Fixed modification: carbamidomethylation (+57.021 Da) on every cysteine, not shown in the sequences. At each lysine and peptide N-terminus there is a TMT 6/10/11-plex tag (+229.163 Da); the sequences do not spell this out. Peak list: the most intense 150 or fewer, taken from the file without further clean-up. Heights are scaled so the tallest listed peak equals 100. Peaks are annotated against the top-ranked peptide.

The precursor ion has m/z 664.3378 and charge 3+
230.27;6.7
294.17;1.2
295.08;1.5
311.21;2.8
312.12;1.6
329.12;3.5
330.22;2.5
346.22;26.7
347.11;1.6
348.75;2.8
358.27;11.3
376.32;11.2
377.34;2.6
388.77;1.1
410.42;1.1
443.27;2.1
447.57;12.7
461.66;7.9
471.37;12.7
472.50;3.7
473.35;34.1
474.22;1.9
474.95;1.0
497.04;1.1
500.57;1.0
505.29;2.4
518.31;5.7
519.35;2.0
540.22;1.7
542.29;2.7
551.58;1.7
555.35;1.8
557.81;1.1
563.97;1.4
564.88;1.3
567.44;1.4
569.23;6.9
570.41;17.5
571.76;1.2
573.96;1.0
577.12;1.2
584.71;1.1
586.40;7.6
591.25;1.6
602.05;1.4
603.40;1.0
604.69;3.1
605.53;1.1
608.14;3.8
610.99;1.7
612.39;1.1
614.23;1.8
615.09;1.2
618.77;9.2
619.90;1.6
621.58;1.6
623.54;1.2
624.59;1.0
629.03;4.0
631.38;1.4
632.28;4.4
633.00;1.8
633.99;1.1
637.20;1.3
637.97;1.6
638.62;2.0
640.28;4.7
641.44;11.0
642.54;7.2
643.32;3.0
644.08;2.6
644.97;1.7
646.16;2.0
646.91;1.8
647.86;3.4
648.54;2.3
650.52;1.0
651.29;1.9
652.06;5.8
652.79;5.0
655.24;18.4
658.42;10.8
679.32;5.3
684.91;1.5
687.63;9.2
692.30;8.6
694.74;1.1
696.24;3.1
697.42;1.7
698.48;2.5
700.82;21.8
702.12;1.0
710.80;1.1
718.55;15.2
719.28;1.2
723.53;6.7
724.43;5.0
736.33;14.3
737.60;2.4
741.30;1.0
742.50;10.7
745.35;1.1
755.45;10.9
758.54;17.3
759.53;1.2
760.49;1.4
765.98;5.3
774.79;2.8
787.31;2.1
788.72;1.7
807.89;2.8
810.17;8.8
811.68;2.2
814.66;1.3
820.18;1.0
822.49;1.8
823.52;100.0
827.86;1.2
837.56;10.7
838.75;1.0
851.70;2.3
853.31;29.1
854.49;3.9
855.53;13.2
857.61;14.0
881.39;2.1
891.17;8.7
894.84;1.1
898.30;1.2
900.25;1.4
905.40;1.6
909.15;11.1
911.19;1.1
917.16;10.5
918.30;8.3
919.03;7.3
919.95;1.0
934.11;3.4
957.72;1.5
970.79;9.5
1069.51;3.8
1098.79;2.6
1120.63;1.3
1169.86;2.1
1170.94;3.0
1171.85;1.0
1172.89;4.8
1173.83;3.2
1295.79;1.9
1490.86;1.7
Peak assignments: y3-NH3 at 329.12; y3 at 346.22; b3(2+) at 348.75; y4-H2O at 443.27; b6(2+) at 505.29; b7(2+) at 569.23; y5 at 608.14; b8(2+) at 618.77; y11(2+) at 648.54; prec-H2O(3+) at 658.42; b3-NH3 at 679.32; b9(2+) at 692.30; y6 at 755.45; b10(2+) at 765.98; y13(2+) at 807.89; b11(2+) at 823.52; b13(2+) at 909.15; y9 at 1069.51
Putative peptide: FYRPESQVFFN[+0.9840]GNR
Estimated confidence: 98%
Calculated monoisotopic mass: 1989.9900 Da; Intensity explained: 27%; Cleavages seen: 10 of 13; Source protein: NTF2-related export protein (PAPYR_1180, A0ABQ8UUI2); Position in protein: 37-50; Species: Paratrimastix pyriformis; Precursor neutral mass: 1989.992 Da

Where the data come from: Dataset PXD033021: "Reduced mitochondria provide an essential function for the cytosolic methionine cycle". Species: Paratrimastix pyriformis. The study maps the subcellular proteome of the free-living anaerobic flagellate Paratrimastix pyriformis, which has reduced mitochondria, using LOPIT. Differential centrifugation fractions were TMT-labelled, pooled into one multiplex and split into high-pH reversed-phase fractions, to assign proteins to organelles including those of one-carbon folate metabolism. Recorded for this sample: material: cells; tmt channels: differential centrifugation subcellular fractions (LOPIT). Proteins were subjected to digestion with trypsin. Run on Orbitrap Fusion, fragmented with CID. Fragment tolerance: 0.5 m/z.